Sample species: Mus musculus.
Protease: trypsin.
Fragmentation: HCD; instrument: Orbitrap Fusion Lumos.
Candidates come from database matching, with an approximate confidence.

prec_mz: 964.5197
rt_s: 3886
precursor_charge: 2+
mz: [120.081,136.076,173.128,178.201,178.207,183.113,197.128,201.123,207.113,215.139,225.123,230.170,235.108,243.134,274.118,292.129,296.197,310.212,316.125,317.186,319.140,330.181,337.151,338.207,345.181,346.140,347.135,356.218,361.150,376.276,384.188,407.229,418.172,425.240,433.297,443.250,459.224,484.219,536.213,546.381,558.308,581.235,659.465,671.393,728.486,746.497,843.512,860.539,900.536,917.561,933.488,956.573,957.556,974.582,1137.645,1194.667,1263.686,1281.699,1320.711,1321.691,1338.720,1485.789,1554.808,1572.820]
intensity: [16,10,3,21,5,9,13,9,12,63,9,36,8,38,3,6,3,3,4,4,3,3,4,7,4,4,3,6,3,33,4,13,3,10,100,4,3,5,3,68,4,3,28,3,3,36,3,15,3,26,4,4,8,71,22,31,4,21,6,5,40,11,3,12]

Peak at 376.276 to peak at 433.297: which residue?
The match is glycine (G): gap 57.021, residue mass 57.021.

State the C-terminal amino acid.
K, that is, lysine.

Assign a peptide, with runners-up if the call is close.
EIISFGSGYGGNSLLGK(+229.16)
Confidence in the match: 0.99

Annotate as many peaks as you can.
immonium F: 120.08
immonium Y: 136.08
IS-CO internal: 173.13
IS-H2O internal: 183.11
IS internal: 201.12
SF-CO internal: 207.11
a2: 215.14
b2-H2O: 225.12
whole tag: 230.17
SF internal: 235.11
b2: 243.13
SFG-H2O internal: 274.12
SFG internal: 292.13
GGNS internal: 316.13
b3-H2O: 338.21
b3: 356.22
y1: 376.28
b4-H2O: 425.24
y2: 433.30
b4: 443.25
y3: 546.38
y4: 659.47
y5-H2O: 728.49
y5: 746.50
y6-NH3: 843.51
y6: 860.54
y7-NH3: 900.54
y7: 917.56
y8-H2O: 956.57
y8-NH3: 957.56
y8: 974.58
y9: 1137.65
y10: 1194.67
y11-H2O: 1263.69
y11: 1281.70
y12-H2O: 1320.71
y12-NH3: 1321.69
y12: 1338.72
y13: 1485.79
y14-H2O: 1554.81
y14: 1572.82

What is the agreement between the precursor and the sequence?
The m/z calculates to 964.5200, so the error is -0.3 ppm.